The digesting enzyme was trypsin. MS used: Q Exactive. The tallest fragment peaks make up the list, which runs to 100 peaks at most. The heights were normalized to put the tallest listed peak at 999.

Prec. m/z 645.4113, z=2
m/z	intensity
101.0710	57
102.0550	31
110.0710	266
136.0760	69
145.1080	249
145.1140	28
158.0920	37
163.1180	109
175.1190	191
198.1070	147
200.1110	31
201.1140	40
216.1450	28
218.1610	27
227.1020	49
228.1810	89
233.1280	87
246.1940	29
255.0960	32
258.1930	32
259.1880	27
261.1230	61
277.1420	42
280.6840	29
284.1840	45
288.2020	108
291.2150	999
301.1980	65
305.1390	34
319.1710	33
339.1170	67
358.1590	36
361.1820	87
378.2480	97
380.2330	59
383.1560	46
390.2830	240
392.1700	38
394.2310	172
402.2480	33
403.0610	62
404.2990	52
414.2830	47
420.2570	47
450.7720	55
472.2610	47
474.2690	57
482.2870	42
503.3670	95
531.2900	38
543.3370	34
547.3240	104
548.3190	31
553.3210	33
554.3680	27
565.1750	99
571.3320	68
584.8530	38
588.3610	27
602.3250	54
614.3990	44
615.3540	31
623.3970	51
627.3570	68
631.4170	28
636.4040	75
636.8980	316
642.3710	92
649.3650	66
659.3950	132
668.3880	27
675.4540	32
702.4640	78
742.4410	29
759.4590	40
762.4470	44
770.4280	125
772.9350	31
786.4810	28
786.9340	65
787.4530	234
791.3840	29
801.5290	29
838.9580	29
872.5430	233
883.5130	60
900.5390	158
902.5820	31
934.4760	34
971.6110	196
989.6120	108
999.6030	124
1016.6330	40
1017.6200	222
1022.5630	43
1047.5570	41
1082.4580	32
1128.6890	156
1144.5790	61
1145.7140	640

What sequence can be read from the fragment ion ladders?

The precursor sits at m/z 645.4113 with charge 2+, so the neutral mass is 1288.808 Da.

y series, read from the C-terminus, starting from water plus a proton (19.018):
y1 291.2150: +272.1972 = K(+144.10)
y2 390.2830: +99.0680 = V
y3 503.3670: +113.0840 = L/I
y5 702.4640: +199.0970 = perhaps A + Q (order unknown)
y6 801.5290: +99.0650 = V
y7 902.5820: +101.0530 = T
y8 989.6120: +87.0300 = S
From the final y ion to the full peptide (MH+): 300.20 = R with the terminal +144.10

Reading the b ions from the N-terminus, with a proton (1.007) as the start:
b ion 588.3610: +587.3537 = a gap (residues unknown)
b ion 659.3950: +71.0340 = A
b ion 787.4530: +128.0580 = Q
b ion 900.5390: +113.0860 = L/I
b ion 999.6030: +99.0640 = V
Beyond the last b ion, up to the whole peptide (MH+, less water): 272.20 = K(+144.10)

The peptide that matches is [+144.1021]-RSTVAQLVK[+144.1021], with a calculated mass of 1288.807 Da. The steps do not tell L from I, so the letters chosen there are not shown by the ladders.

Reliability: confident, 99%
Assigned peaks: 101.07 is imm Q, 145.11 is tag ion, 291.22 is y1, 390.28 is y2, 394.23 is b6 2+, 450.77 is b7 2+, 472.26 is b3-NH3, 503.37 is y3, 571.33 is b4-NH3, 588.36 is b4, 614.40 is y4-NH3, 636.40 is parent-H2O 2+, 636.90 is parent-NH3 2+, 642.37 is b5-NH3, 659.40 is b5, 702.46 is y5, 759.46 is a6, 770.43 is b6-NH3, 787.45 is b6, 801.53 is y6, 872.54 is a7, 883.51 is b7-NH3, 900.54 is b7, 902.58 is y7, 971.61 is a8, 989.61 is y8, 999.60 is b8